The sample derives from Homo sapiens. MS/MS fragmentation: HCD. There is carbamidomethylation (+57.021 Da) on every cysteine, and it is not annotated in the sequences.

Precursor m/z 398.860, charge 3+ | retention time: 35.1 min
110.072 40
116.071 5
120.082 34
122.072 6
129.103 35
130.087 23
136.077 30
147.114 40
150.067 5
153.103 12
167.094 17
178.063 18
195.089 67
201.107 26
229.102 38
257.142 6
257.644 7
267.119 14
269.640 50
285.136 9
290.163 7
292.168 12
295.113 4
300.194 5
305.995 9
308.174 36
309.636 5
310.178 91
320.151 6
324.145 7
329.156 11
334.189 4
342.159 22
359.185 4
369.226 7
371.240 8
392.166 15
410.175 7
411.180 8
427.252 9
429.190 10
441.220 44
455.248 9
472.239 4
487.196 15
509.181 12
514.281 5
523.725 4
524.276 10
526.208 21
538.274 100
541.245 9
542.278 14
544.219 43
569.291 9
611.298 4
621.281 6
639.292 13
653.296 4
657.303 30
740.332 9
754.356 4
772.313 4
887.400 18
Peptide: LGHFSDPMYK - confident, 99%
Modifications: none | Intensity explained: 81% | Protein match: Thrombospondin-2 (THBS2, P35442) | Position in protein: 668-677 | Residues the ladder does not order: none
Assignments: {"y_1 +K": 147.114, "y_2 +Y": 310.178, "y_3 +M": 441.220, "y_4 +P": 538.274, "y_4^2+": 269.640, "y_5 +D": 653.296, "y_6 +S": 740.332, "y_7 +F": 887.400, "y_8^3+ +H": 342.159, "y_9^2+ +G": 541.245, "b_3 +LGH": 308.174, "b_4 +F": 455.248, "b_5 +S": 542.278, "b_6 +D": 657.303, "b_6^2+": 329.156, "b_7 +P": 754.356, "y_1-H2O": 129.103, "y_1-NH3": 130.087, "y_2-H2O": 292.168, "b_2-H2O": 153.103, "b_3-H2O": 290.163, "b_6-H2O": 639.292, "b_6-H2O^2+": 320.151, "a_4": 427.252, "a_5": 514.281, "GH-CO internal": 167.094, "GH internal": 195.089, "PM-CO internal": 201.107, "PM internal": 229.102, "HF-CO internal": 257.142, "MY-CO internal": 267.119, "HF internal": 285.136, "MY internal": 295.113, "PMY internal": 392.166, "GHFS internal": 429.190, "HFSD internal": 487.196, "imm. H": 110.072, "imm. F": 120.082, "imm. Y": 136.077}